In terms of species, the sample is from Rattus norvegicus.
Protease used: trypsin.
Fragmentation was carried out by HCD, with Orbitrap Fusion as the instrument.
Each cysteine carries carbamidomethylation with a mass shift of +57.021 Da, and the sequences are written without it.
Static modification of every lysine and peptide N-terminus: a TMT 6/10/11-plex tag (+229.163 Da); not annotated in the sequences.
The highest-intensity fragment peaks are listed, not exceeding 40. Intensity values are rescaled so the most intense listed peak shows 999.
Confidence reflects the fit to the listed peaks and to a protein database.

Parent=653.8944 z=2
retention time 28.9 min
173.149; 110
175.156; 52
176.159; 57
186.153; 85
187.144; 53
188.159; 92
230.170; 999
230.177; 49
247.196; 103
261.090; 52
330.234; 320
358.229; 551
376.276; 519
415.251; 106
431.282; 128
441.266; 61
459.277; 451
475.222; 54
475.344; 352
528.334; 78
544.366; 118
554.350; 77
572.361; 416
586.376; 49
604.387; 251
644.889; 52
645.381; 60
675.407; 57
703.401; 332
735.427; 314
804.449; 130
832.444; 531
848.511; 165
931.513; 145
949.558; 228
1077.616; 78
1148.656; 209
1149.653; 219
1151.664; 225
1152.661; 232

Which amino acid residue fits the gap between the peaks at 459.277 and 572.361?
Between the peaks lies a gap of 113.084, matching leucine or isoleucine (L/I), for which the residue mass is 113.084.

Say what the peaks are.
intact tag = 230.17, b1 = 358.23, b5 = 832.44, y1 = 376.28, b2 = 459.28, b3 = 572.36, y2 = 475.34, b4 = 703.40, a1 = 330.23, y4 = 735.43, y3 = 604.39, y6 = 949.56, y5 = 848.51, b6 = 931.51, a5 = 804.45, a2 = 431.28, a3 = 544.37, b3-H2O = 554.35, b2-H2O = 441.27, precursor-NH3(2+) = 645.38, a4 = 675.41, int TLME = 475.22, precursor-H2O(2+) = 644.89, int ME = 261.09, y3-H2O = 586.38

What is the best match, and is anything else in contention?
- QTLMEVK [0.99]